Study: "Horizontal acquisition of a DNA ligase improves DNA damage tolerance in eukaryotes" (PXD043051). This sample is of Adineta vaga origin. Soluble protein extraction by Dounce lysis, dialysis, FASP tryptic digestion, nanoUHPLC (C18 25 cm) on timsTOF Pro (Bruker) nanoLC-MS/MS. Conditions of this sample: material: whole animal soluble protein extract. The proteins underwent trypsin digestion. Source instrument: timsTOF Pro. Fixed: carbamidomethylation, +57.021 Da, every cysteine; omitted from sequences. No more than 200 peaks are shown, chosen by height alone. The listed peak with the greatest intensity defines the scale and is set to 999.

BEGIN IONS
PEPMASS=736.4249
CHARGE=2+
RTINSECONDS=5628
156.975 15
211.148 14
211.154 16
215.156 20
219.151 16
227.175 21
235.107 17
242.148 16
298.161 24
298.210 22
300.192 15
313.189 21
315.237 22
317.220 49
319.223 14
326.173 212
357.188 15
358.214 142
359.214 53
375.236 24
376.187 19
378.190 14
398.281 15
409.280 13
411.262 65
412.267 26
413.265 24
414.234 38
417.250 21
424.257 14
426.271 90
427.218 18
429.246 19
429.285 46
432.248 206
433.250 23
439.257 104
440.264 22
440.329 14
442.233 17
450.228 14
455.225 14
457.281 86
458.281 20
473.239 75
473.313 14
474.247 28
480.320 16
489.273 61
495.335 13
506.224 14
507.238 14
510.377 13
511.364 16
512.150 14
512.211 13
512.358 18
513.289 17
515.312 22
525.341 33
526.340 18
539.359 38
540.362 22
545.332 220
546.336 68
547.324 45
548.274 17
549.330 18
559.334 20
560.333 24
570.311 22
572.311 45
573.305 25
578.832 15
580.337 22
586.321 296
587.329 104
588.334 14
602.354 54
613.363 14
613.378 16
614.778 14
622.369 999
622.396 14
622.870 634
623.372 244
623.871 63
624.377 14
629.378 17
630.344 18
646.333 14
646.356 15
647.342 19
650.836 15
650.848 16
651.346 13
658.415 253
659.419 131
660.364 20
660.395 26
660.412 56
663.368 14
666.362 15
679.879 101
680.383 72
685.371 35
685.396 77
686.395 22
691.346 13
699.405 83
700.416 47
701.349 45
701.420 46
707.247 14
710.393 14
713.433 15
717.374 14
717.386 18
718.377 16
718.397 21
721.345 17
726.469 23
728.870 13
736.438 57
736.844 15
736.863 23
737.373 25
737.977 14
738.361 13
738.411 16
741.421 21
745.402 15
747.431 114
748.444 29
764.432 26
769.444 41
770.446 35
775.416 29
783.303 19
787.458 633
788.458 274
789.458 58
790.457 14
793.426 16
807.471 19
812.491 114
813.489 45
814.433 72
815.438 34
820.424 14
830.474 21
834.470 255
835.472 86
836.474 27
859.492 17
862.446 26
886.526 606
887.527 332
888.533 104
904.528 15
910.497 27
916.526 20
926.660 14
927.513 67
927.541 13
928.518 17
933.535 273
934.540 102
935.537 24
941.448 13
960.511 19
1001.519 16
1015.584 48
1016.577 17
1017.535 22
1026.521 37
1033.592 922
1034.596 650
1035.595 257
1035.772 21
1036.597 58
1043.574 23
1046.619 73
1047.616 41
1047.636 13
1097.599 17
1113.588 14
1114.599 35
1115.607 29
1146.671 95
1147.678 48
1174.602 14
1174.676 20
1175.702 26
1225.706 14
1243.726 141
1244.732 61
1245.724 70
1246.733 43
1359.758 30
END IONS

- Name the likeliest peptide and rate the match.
  IDPIFVELLN[Deamidated]GLK (99%)

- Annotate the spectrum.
  * 317.220 = y3
* 432.248 = y4
* 545.332 = y5
* 658.415 = y6
* 787.458 = y7
* 886.526 = y8
* 1033.592 = y9
* 1146.671 = y10
* 1243.726 = y11
* 622.369 = y11++
* 679.879 = y12++
* 326.173 = b3
* 439.257 = b4
* 586.321 = b5
* 685.396 = b6
* 814.433 = b7
* 927.513 = b8
* 300.192 = y3-NH3
* 414.234 = y4-H2O
* 769.444 = y7-H2O
* 1015.584 = y9-H2O
* 1225.706 = y11-H2O
* 613.363 = y11-H2O++
* 411.262 = a4
* 227.175 = int LL
* 358.214 = int PIF
* 376.187 = int FVE
* 457.281 = int PIFV
* 473.239 = int DPIF
* 489.273 = int IFVE
* 699.405 = int PIFVEL
* 359.214 = int PIF isotope
* 412.267 = a4 isotope
* 433.250 = y4 isotope
* 440.264 = b4 isotope
* 458.281 = int PIFV isotope
* 546.336 = y5 isotope
* 587.329 = b5 isotope
* 588.334 = b5 2nd isotope
* 622.870 = y11++ isotope
* 623.372 = y11++ 2nd isotope
* 623.871 = y11++ 3rd isotope
* 659.419 = y6 isotope
* 680.383 = y12++ isotope
* 686.395 = b6 isotope
* 770.446 = y7-H2O isotope
* 788.458 = y7 isotope
* 789.458 = y7 2nd isotope
* 790.457 = y7 3rd isotope
* 815.438 = b7 isotope
* 887.527 = y8 isotope
* 888.533 = y8 2nd isotope
* 928.518 = b8 isotope
* 1034.596 = y9 isotope
* 1035.595 = y9 2nd isotope
* 1036.597 = y9 3rd isotope
* 1147.678 = y10 isotope
* 1244.732 = y11 isotope